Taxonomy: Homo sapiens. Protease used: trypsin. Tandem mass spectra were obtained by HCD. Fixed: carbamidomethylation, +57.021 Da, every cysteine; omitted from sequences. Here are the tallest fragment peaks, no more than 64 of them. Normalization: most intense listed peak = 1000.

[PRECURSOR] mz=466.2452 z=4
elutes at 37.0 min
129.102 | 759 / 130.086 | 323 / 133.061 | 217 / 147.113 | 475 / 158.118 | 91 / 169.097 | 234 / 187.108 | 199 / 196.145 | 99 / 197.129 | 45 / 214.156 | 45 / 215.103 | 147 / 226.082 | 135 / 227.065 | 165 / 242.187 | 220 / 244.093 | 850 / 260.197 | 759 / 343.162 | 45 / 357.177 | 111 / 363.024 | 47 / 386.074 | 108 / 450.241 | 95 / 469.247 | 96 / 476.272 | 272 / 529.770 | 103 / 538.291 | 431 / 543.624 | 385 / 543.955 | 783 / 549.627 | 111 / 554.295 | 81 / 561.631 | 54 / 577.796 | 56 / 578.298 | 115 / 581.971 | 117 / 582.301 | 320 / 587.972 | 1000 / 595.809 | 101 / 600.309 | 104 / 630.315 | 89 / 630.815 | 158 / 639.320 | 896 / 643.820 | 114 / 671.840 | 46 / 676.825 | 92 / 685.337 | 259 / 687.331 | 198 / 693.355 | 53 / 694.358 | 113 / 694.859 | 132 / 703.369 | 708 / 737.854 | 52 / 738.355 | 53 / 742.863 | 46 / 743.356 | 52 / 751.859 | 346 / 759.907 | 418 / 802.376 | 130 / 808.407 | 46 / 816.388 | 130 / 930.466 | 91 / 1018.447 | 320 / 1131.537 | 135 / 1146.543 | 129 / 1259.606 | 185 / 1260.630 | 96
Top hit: VDQLKSDQSRLDSELK picked at isotope +1
Confidence: fairly high
Not ruled out: none close
Modified residues: none
Chemical formula: C77H133N23O30
Backbone bonds with an ion: 10 of 15
From protein: Keratin, type II cytoskeletal 1 (KRT1, P04264)
Observed mass: 1860.952 Da (M+1 peak)
Explained peaks:
129.102  y1-H2O
130.086  y1-NH3
147.113  y1
187.108  a2
215.103  b2
242.187  y2-H2O
244.093  internal DQ
260.197  y2
343.162  b3
357.177  internal DQL
469.247  y12^3
476.272  y4
538.291  y9^2
549.627  y14^3
587.972  y15^3
595.809  y10^2
630.315  y11-H2O^2
630.815  y11-H2O^2 13C
639.320  y11^2
693.355  b12^2
694.358  y12-H2O^2
694.859  y12-NH3^2
703.369  y12^2
759.907  y13^2